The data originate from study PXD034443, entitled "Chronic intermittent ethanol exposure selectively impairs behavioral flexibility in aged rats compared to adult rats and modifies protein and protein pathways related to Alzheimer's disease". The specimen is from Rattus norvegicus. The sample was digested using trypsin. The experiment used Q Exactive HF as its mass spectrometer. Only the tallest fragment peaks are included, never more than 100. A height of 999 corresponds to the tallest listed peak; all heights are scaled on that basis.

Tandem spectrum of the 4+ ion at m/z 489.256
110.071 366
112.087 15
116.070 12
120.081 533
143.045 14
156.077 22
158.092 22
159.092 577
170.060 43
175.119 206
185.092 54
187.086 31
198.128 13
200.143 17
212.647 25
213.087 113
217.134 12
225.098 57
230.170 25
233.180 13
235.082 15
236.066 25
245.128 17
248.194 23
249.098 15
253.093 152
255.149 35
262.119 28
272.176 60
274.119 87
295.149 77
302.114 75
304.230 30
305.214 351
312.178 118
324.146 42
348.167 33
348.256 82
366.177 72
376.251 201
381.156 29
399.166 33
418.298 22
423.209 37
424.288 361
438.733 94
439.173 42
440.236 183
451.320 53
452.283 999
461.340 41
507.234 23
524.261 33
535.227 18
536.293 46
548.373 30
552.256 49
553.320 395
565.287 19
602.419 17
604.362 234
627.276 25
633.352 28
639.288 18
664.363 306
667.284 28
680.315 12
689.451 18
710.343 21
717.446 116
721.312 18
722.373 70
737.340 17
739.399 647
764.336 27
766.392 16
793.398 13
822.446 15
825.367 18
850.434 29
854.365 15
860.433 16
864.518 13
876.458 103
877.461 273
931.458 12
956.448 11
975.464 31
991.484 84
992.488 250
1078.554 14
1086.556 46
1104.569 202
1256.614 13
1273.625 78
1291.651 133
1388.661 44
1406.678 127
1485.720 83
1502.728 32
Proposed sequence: [TMTpro]-FPDWLDHWLQHR (prob. 0.99)
Formula: C87[13C]7H129N23[15N]2O21 | Calculated mass: 1952.9970 Da | Explained intensity: 72% | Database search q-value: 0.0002 | Protein: Metalloreductase STEAP3 (Steap3, Q5RKL5) | Residues whose order the peaks leave open: P2-D3
Ion assignments:
| m/z | ion |
|---|---|
| 110.07 | Imm-H |
| 112.09 | Imm-R-NH3 |
| 120.08 | Imm-F |
| 158.09 | y1-NH3 |
| 159.09 | Imm-W |
| 175.12 | y1 |
| 185.09 | int(PD-CO) |
| 213.09 | int(PD) |
| 225.10 | int(DH-CO) |
| 253.09 | int(DH) |
| 274.12 | int(DW-CO) |
| 295.15 | y2-NH3 |
| 302.11 | int(DW) |
| 305.21 | tag ion |
| 312.18 | y2 |
| 324.15 | int(HW) |
| 366.18 | int(LDH) |
| 399.17 | int(PDW) |
| 423.21 | y3-NH3 |
| 424.29 | a1 |
| 438.73 | y6²⁺ |
| 439.17 | int(DHW) |
| 440.24 | y3 |
| 452.28 | b1 |
| 536.29 | y4-NH3 |
| 552.26 | int(WLDH) |
| 553.32 | y4 |
| 565.29 | int(HWLQ) |
| 627.28 | int(PDWLD) |
| 664.36 | b3 |
| 722.37 | y5-NH3 |
| 739.40 | y5 |
| 764.34 | int(PDWLDH) |
| 822.45 | a4 |
| 850.43 | b4 |
| 876.46 | y6 |
| 991.48 | y7 |
| 1078.55 | b6 |
| 1086.56 | y8-H2O |
| 1104.57 | y8 |
| 1273.63 | y9-NH3 |
| 1502.73 | y11 |